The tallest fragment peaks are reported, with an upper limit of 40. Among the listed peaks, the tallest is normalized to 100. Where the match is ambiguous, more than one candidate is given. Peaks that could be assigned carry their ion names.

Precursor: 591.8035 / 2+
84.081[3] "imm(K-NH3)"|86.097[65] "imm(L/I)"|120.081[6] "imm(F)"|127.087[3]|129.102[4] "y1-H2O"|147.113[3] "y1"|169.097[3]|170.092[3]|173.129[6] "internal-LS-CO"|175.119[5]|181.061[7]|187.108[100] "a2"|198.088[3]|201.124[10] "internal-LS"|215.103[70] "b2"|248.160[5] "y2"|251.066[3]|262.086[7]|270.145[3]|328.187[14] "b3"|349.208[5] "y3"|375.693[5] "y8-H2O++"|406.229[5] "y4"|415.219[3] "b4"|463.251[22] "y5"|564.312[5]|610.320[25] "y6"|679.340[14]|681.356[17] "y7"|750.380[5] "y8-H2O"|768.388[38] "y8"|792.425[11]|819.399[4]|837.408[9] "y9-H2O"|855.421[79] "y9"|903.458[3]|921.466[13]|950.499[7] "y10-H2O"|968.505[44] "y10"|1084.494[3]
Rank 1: DVLSSAFGGTTK, probability 99%
Mass error: -0.3 ppm
Matched intensity: 86%
Source protein: Uncharacterized protein (NVIE_016740, A0A060HS03)
Protein positions: 915-926
Protein's organism: Nitrososphaera viennensis
Neutral mass: 1181.592 Da
Specificity: one end was not made by the enzyme
Residues whose order the peaks leave open: D1-V2

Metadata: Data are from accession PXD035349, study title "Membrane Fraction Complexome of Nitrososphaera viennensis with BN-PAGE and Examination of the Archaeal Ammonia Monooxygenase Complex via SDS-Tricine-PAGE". Origin (species): Nitrososphaera viennensis EN76. Experimental condition: strain: EN76; material: membrane fraction; medium: freshwater medium with ammonium chloride and pyruvate; setting: continuous bioreactor culture; extract: n-dodecyl-beta-D-maltoside solubilised membrane proteins, gel bands. The digesting enzyme was trypsin. Instrument for these spectra: Q Exactive HF. Fragments with a clear isotope pattern were recalculated as singly charged ions.